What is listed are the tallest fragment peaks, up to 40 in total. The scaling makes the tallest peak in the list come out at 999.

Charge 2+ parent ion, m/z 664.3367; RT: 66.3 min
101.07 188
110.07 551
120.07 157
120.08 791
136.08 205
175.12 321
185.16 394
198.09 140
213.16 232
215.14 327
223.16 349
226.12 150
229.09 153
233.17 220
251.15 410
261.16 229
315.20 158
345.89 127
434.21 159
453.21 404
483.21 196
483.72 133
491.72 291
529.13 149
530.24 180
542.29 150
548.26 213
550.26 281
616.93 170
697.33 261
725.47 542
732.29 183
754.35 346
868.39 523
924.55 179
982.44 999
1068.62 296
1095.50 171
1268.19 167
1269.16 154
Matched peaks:
y1 +T 120.07
b2 +HL 251.15
b4 +SD 453.21
b5 +P 550.26
b6 +F 697.33
b7 +G 754.35
b8 +N 868.39
b9 +N 982.44
b9 2+ 491.72
b10 2+ +L 548.26
y2-H2O 215.14
b9-NH3 2+ 483.21
a2 223.16
int(NN) 229.09
int(PFGNN) 530.24
Imm-H 110.07
Imm-F 120.08
Possible identities: {"HLSDPFGNNLLT": "almost certain, 99%"}
Elemental formula: C59H90N16O19; Calculated mass: 1326.6568 Da; Explained intensity: 57%; Precursor neutral mass: 1326.659 Da; Residues whose order the peaks leave open: H1-L2, S3-D4

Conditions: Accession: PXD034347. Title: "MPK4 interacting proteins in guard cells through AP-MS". Species of origin: Arabidopsis thaliana. The study identifies proteins that associate with MPK4 in Arabidopsis guard cells by anti-FLAG affinity purification followed by mass spectrometry. A bait-line immunoprecipitate is compared with a wild-type control immunoprecipitate from guard-cell-enriched epidermal peels. Candidate interactors were then tested by yeast two-hybrid. Sample details: treatment: bait: anti-FLAG immunoprecipitation; extract: anti-FLAG immunoprecipitate. The proteins were cleaved with trypsin. The fragmentation method was HCD, and the measurements were made on Q Exactive.